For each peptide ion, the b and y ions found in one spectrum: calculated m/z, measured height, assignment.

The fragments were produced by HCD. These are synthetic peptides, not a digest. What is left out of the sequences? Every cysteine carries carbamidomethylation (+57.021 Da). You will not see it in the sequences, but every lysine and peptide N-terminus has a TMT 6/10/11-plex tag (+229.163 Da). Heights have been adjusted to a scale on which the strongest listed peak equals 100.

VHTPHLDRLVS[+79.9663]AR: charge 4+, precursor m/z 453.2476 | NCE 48
175.119: 40 y1
233.652: 20 b2^2
246.156: 10 y2
284.176: 6 b3^2
329.239: 100 b1
332.703: 1 b4^2
401.232: 1 b5^2
466.298: 36 b2
505.263: 4 y8^2
522.278: 2 b11^3
567.345: 5 b3

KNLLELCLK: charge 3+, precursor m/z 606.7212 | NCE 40
294.218: 10 b1^2
325.199: 3 y3^2
351.239: 54 b2^2
376.276: 51 y1
407.781: 73 b3^2
464.323: 48 b4^2
489.360: 35 y2
528.845: 100 b5^2
585.387: 24 b6^2
587.428: 8 b1
649.390: 52 y3
665.402: 16 b7^2
701.471: 12 b2
721.944: 3 b8^2
762.474: 36 y4
814.555: 11 b3
891.517: 34 y5
927.639: 11 b4
1004.601: 15 y6
1056.682: 20 b5
1117.685: 4 y7
1169.766: 6 b6
1231.728: 7 y8
1329.797: 3 b7

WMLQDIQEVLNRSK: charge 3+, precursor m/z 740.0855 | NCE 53
376.276: 32 y1
416.250: 100 b1
463.308: 40 y2
473.306: 2 y6^2
547.290: 84 b2
619.409: 3 y3
658.398: 2 y9^2
660.374: 32 b3
733.452: 2 y4
788.433: 11 b4
846.536: 3 y5
903.460: 52 b5
945.604: 4 y6
1016.544: 3 b6
1074.647: 3 y7
1144.602: 2 b7
1273.645: 2 b8
1315.790: 3 y9